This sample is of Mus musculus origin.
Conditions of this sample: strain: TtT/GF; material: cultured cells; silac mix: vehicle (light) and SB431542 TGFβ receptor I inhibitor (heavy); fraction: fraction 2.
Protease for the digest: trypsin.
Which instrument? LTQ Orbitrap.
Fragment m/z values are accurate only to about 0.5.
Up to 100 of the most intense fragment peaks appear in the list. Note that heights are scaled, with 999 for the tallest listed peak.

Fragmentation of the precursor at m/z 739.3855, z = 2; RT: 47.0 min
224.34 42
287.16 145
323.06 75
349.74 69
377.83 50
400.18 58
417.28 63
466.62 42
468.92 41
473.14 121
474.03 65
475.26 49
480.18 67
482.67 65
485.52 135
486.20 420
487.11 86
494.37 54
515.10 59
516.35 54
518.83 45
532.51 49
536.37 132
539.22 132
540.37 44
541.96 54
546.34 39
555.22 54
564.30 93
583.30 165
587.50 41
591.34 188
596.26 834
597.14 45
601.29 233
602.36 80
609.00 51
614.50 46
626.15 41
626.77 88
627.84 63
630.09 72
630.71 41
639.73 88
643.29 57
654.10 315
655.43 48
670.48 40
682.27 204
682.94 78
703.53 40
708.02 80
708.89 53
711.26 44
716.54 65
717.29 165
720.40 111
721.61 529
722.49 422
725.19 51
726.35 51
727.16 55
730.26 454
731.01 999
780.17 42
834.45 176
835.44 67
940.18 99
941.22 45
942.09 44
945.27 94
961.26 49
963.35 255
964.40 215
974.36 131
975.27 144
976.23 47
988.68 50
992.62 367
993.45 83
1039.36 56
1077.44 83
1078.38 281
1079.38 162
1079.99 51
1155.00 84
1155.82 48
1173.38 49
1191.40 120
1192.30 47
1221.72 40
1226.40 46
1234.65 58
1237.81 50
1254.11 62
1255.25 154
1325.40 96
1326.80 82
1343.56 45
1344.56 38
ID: NGDLDEVK(+6.02)DYVAK(+6.02), high, 99%
PTMs: a heavy SILAC label on K8 and a heavy SILAC label on K13
Elemental formula: C51[13C]12H100N16O24
Theoretical neutral mass: 1476.7499 Da
Error: +4.4 ppm
Matched intensity: 44%
Cleavages seen: 10 of 12
From protein: Myotrophin (Mtpn, P62774)
Position in protein: 12-24
Taxon: Mus musculus
Neutral mass: 1476.756 Da
Peak labels:
287.16: b3
323.06: y3
400.18: b4
486.20: y4
515.10: b5
583.30: y5-H2O
596.26: y10^2+
601.29: y5
602.36: y5 iso1
626.15: b6-H2O
654.10: y11^2+
682.27: y12^2+
717.29: y6-H2O
725.19: b7-H2O
730.26: p-H2O^2+
834.45: y7
835.44: y7 iso1
963.35: y8
974.36: b9-H2O
975.27: b9-NH3
976.23: b9-NH3 iso1
992.62: b9
993.45: b9 iso1
1078.38: y9
1079.38: y9 iso1
1191.40: y10
1192.30: y10 iso1
1325.40: b12